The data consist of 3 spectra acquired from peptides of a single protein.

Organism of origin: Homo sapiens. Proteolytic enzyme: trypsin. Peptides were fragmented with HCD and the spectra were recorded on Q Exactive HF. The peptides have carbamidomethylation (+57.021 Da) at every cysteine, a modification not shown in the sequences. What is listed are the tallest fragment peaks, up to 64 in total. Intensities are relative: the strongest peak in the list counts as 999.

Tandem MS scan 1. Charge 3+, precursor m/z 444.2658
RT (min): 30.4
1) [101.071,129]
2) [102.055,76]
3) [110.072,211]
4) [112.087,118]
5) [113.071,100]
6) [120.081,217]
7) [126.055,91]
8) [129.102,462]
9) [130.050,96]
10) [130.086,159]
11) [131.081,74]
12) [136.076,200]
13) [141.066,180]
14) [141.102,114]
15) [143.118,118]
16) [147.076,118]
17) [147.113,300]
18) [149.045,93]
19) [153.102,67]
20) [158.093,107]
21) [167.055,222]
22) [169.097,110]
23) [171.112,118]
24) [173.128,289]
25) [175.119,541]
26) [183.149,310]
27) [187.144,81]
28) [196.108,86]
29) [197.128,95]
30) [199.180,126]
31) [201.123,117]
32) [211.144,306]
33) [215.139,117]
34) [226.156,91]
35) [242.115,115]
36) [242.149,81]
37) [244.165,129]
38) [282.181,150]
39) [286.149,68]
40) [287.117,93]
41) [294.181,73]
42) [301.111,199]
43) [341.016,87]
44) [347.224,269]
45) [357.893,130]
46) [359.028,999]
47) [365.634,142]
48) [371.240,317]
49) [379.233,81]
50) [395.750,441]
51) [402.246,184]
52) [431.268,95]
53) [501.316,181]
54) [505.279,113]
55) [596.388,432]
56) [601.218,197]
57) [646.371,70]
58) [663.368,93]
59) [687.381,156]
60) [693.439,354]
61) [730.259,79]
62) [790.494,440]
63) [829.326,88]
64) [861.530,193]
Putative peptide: GTTPLAPPPKPVR (confidence 99%)
Peak labels: 112.087 is imm R-NH3, 131.081 is a2, 141.066 is b2-H2O, 158.093 is y1-NH3, 175.119 is y1, 242.115 is b3-H2O, 282.181 is int. PLA, 347.224 is y6^2, 357.893 is y10^3, 371.240 is y3, 379.233 is int. PLAP, 395.750 is y7^2, 431.268 is y8^2, 596.388 is y5, 693.439 is y6, 790.494 is y7, 861.530 is y8

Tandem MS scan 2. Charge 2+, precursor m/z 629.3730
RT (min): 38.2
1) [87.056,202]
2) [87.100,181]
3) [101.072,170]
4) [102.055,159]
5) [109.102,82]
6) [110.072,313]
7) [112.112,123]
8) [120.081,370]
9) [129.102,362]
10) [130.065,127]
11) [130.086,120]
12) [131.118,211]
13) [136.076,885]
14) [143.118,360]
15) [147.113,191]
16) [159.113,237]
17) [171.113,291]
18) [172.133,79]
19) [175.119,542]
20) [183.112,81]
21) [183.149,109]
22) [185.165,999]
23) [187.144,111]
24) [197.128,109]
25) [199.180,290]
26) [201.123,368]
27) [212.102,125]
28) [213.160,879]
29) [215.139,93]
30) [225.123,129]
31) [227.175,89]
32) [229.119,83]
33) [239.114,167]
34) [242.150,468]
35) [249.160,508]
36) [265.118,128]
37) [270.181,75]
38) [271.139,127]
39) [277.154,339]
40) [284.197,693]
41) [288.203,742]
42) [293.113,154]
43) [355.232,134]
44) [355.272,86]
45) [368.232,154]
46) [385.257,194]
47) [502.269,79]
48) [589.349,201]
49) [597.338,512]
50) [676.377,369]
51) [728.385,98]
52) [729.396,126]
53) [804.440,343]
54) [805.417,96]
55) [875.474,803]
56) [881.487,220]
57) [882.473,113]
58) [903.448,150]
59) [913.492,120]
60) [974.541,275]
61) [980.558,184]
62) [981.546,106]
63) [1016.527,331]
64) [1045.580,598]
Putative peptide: LVAVAQSGFPLR (confidence 90%)
Peak labels: 101.072 is imm Q, 120.081 is imm F, 143.118 is int. VA-CO, 171.113 is int. VA, 175.119 is y1, 185.165 is a2, 213.160 is b2, 242.150 is int. AVA, 270.181 is int. VAV, 284.197 is b3, 288.203 is y2, 368.232 is y3-NH3, 385.257 is y3, 589.349 is y5, 676.377 is y6, 804.440 is y7, 875.474 is y8, 974.541 is y9, 1045.580 is y10

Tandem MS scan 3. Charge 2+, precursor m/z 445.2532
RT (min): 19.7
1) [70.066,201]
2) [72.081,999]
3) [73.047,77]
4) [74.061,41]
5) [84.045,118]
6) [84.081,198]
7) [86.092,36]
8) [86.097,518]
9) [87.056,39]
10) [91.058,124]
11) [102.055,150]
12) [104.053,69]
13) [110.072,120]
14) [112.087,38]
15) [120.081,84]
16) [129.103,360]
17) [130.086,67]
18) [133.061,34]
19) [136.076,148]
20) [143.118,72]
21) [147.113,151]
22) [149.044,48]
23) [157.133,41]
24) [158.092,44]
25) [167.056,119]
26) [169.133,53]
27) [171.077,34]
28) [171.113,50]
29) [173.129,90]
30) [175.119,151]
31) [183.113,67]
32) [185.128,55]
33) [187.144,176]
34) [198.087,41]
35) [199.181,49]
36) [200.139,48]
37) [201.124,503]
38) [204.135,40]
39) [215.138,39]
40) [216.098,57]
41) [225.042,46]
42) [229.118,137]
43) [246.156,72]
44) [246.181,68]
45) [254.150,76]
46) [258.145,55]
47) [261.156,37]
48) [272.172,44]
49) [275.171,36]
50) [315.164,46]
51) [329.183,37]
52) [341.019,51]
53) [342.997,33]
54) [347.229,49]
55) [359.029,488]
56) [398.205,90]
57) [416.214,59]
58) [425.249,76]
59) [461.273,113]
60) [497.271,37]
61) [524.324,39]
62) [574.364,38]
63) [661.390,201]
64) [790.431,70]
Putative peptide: VESINTVK (confidence 99%)
Peak labels: 72.081 is imm V, 74.061 is imm T, 84.045 is imm E-H2O, 84.081 is imm K-NH3, 86.097 is imm L/I, 87.056 is imm N, 102.055 is imm E, 129.103 is y1-H2O, 130.086 is y1-NH3, 147.113 is y1, 201.124 is a2, 229.118 is b2, 246.181 is y2, 315.164 is int. SIN, 329.183 is int. INT, 347.229 is y3, 416.214 is int. SINT, 461.273 is y4, 661.390 is y6, 790.431 is y7

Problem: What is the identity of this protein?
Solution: RalBP1-associated Eps domain-containing protein 1 (REPS1, Q96D71).

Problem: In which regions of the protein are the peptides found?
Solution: LVAVAQSGFPLR (75-86), VESINTVK (87-94), GTTPLAPPPKPVR (692-704).

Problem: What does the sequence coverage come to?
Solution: In residues: 33 of 796, or 4%.